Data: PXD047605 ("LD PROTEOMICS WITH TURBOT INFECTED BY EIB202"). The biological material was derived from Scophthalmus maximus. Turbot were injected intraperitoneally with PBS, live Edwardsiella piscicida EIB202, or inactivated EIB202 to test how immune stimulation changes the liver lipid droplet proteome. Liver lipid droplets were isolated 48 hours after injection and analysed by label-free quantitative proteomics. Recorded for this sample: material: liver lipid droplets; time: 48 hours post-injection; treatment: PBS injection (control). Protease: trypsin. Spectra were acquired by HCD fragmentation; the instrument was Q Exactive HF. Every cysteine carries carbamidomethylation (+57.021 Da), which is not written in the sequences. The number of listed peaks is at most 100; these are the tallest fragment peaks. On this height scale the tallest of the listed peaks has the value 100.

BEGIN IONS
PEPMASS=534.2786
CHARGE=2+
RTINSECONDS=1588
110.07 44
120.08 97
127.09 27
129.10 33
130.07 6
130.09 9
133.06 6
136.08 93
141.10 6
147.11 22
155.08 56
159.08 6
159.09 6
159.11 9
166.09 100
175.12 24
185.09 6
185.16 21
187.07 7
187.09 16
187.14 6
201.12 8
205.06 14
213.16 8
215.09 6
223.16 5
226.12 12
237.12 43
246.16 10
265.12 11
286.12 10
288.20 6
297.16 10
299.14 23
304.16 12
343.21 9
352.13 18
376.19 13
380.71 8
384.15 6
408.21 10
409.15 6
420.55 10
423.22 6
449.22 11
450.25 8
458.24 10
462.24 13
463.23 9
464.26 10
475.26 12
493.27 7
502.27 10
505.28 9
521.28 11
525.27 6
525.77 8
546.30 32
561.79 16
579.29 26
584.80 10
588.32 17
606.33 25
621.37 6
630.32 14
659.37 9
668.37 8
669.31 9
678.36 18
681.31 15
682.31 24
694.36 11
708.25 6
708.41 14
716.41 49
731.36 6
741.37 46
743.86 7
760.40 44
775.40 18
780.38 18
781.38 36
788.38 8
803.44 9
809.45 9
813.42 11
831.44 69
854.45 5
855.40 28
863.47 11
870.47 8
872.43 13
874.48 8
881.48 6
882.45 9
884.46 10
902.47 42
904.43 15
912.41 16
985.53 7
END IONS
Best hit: KGGVYTPGAAF
Estimated confidence: very high
PTMs: none | Calculated monoisotopic mass: 1066.5447 Da | Observed mass: 1066.543 Da | Peptide ends: one end was not made by the enzyme
What each peak is:
y1 166.09
imm F 120.08
imm Y 136.08
b9 831.44
b8 760.40
y2 237.12
b10 902.47
b6 606.33
b6-H2O 588.32
y5 462.24
b3-NH3 226.12
b9-H2O 813.42
internal-PGAA 297.16
b10-H2O 884.46
a9 803.44
b5 505.28
y9 882.45
b8^2 380.71
a10 874.48
prec-NH3^2 525.77
prec-H2O^2 525.27